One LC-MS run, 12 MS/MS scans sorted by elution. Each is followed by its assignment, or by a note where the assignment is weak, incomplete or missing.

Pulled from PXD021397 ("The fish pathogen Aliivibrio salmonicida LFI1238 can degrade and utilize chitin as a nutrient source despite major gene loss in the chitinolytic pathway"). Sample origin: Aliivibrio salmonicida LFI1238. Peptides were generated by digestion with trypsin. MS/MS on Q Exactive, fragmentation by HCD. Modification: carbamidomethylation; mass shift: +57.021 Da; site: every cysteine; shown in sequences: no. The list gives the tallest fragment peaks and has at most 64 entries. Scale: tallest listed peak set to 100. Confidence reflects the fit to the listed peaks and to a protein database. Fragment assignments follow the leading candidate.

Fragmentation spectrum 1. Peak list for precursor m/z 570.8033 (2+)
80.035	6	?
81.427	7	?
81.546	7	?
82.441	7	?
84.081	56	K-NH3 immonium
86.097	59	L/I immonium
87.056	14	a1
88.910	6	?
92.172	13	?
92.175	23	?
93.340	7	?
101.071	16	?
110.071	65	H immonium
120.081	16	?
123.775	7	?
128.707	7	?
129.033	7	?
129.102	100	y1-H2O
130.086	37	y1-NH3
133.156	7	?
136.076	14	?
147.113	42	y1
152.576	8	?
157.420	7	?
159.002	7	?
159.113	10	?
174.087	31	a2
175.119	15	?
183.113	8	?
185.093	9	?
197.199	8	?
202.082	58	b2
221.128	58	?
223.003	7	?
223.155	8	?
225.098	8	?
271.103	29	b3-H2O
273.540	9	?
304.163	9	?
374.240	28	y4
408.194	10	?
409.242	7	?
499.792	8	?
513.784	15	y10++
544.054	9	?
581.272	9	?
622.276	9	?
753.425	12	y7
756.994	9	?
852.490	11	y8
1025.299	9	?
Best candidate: NSSVELHGAVK (probable, 90%)
Share of listed intensity explained: 59%
Backbone bonds with an ion: 6 of 10
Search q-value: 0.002
Source protein: Periplasmic protein involved in polysaccharide export (VSAL_I0277, B6EPI2)
Residues whose order the peaks leave open: E5-H7, G8-V10

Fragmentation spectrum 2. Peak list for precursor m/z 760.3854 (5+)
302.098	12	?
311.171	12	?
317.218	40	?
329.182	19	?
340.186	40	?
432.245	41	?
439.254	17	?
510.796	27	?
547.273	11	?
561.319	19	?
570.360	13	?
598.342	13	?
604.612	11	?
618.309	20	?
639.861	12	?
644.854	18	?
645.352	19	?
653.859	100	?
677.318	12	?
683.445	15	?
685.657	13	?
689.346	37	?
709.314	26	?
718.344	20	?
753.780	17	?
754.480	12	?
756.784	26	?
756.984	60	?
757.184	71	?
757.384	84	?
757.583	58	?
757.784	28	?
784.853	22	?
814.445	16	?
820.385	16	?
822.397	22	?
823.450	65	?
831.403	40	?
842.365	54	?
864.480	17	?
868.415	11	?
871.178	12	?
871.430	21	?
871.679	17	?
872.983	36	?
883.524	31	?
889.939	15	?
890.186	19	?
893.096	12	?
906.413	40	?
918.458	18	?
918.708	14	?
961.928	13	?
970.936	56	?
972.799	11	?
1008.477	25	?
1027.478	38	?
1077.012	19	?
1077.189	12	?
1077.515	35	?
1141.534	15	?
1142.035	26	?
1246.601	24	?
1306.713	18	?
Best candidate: no confident match

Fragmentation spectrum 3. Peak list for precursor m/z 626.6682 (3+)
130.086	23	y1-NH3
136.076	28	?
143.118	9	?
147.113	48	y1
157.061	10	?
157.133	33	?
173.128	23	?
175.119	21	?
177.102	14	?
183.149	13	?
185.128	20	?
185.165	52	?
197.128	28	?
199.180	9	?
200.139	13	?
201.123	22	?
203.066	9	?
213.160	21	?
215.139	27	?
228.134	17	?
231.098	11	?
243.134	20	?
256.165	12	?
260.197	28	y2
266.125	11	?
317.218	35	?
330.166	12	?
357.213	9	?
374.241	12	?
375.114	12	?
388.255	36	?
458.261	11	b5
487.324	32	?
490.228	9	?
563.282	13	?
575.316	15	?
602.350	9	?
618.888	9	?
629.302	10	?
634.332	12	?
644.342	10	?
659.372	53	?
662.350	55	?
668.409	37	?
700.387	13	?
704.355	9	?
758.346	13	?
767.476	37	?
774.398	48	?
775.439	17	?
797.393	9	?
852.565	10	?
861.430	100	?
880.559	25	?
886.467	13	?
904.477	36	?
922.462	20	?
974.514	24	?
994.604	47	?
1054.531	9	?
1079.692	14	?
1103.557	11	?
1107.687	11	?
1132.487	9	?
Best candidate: TATALHM(ox)TQPNVSLHIK (unlikely, 20%); FEARGHRLGHGVWDIK (unlikely, 15%)
More than one sequence is compatible with the scan.

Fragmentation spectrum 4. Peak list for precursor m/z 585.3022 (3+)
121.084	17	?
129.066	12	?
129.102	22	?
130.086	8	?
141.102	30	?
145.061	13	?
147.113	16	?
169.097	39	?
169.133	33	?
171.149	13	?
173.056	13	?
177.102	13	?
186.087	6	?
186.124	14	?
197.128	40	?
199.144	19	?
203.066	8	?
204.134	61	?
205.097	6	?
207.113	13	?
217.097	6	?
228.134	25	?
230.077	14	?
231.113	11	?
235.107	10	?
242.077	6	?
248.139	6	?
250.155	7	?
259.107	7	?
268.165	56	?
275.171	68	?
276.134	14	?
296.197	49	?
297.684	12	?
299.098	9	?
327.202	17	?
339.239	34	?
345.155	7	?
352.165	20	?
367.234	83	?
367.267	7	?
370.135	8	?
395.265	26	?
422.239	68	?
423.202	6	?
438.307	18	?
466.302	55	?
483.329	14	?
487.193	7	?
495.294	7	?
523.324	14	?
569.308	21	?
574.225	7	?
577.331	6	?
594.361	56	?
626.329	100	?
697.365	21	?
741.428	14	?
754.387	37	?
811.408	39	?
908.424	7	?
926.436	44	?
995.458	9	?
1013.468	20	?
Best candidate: none found

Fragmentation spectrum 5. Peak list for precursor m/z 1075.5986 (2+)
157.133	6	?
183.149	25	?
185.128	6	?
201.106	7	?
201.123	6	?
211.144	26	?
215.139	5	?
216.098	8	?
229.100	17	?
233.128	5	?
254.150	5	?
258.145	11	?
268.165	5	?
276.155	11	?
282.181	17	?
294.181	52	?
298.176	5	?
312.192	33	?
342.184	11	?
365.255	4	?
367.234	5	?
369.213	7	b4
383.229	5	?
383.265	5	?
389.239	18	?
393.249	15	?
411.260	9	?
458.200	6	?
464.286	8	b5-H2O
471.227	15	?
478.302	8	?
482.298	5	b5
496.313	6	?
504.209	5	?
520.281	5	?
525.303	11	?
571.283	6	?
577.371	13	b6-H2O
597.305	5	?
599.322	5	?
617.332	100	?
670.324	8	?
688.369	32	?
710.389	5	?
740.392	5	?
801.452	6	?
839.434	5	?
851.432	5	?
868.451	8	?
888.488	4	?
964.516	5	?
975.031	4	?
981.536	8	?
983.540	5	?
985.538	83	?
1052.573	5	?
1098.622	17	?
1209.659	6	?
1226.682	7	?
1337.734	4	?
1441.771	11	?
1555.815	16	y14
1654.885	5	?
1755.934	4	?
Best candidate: GTPLLLGDIADINLGPQMRR (possible, 60%)

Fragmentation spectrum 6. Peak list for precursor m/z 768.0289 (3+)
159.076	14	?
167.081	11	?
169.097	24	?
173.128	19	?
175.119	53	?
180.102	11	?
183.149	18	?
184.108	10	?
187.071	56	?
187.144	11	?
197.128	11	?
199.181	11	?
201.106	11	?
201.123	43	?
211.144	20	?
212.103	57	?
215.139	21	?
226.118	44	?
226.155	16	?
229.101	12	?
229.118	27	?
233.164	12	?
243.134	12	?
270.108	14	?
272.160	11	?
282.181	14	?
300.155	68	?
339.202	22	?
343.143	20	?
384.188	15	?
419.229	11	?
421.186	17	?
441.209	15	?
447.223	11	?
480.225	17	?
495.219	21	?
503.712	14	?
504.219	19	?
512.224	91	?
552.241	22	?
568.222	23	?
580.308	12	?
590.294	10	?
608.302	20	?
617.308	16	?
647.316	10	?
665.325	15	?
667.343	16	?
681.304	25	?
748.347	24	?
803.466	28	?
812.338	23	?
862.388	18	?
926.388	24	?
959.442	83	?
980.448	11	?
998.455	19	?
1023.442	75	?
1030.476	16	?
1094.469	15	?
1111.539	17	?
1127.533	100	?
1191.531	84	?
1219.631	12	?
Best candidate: unknown

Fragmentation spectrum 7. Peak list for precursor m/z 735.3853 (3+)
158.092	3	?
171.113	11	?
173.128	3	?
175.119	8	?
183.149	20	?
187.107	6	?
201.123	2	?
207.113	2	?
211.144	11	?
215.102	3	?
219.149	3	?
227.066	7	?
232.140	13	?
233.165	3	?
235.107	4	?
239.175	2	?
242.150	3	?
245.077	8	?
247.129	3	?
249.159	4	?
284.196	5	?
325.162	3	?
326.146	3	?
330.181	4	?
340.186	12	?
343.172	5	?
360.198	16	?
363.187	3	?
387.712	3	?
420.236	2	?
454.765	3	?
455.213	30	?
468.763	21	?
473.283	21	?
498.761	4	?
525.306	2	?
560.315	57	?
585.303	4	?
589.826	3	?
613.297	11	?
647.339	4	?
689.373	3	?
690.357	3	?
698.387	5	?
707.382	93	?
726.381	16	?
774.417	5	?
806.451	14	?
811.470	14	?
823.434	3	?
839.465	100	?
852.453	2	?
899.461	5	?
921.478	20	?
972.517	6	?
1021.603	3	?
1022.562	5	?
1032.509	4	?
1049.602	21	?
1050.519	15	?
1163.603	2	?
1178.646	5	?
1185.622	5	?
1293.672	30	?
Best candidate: no confident match

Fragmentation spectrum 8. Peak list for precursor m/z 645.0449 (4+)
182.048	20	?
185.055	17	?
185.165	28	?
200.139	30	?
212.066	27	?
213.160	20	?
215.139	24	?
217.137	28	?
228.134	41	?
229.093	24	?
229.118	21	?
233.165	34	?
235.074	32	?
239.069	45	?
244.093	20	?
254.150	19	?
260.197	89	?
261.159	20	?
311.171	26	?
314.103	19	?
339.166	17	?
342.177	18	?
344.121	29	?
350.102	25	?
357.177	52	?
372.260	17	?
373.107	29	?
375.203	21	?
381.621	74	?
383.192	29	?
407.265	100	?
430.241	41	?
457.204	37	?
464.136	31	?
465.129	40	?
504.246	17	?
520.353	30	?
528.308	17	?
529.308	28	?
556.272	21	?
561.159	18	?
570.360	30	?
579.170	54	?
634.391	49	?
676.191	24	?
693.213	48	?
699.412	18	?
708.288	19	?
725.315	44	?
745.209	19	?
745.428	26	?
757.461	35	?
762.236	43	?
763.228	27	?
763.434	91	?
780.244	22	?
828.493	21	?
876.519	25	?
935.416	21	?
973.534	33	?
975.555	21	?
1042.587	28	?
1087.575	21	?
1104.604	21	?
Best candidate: no reliable match

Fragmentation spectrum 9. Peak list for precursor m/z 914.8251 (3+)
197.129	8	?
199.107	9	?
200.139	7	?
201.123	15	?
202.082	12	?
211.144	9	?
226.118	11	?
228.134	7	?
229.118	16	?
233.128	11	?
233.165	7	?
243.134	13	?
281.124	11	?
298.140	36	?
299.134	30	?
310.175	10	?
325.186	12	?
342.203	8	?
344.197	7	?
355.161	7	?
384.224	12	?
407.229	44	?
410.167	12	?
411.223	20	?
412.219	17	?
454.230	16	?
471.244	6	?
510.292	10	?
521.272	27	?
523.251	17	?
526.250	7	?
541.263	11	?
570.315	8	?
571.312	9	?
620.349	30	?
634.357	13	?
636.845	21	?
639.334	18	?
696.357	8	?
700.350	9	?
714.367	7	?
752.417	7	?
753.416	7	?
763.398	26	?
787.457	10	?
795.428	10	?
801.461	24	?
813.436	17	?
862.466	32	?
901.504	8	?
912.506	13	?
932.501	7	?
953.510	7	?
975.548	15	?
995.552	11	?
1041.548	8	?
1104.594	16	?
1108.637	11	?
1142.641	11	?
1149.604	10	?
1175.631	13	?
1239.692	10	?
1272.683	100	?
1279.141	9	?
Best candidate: not identified

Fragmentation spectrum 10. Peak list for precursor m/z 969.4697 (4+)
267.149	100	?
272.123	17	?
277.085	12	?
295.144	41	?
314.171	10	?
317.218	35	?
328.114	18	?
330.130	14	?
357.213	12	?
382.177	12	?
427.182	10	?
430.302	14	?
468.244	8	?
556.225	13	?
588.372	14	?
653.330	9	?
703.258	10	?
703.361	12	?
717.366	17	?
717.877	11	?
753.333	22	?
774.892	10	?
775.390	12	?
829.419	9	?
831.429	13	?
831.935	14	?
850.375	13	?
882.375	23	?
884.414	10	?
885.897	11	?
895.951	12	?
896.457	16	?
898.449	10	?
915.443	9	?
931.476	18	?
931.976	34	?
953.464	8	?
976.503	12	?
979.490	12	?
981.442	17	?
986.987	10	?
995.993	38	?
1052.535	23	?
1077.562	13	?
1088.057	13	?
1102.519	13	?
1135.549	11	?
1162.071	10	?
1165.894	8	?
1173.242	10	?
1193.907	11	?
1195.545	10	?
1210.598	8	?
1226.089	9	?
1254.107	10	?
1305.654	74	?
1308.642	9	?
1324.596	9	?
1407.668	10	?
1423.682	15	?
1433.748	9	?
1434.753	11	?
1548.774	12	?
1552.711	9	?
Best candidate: none found

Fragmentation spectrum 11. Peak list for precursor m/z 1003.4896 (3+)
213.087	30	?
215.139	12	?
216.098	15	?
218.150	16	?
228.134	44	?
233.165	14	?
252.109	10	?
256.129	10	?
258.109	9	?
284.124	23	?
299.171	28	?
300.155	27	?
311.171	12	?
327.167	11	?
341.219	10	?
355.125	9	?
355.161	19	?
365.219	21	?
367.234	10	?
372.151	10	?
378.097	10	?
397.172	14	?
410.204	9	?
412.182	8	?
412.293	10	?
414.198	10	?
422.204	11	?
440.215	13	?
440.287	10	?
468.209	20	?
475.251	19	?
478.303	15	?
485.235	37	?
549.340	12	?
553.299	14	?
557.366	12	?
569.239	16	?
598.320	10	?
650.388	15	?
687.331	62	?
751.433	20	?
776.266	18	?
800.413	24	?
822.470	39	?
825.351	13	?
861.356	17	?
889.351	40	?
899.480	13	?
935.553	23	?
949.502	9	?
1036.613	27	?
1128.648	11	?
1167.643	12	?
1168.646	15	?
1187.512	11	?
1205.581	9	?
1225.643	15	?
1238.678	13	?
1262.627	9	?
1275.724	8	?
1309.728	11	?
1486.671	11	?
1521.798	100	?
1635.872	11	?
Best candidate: unknown

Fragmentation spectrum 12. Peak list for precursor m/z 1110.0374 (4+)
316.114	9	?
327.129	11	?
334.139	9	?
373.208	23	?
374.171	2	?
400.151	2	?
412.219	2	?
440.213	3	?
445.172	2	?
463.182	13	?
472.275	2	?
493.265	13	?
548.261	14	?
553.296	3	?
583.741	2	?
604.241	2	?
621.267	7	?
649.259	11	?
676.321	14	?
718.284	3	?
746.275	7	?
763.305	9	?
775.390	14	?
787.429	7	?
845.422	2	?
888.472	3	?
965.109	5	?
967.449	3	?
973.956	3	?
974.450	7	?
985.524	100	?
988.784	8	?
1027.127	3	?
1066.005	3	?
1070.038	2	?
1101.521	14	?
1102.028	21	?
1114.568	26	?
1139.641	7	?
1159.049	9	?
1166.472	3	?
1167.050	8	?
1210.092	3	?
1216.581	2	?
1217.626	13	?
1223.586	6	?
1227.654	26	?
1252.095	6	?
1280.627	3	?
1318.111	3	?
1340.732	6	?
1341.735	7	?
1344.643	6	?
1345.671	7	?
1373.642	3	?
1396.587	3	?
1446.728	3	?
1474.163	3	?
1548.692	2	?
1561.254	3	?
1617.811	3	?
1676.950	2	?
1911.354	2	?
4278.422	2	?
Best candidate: unidentified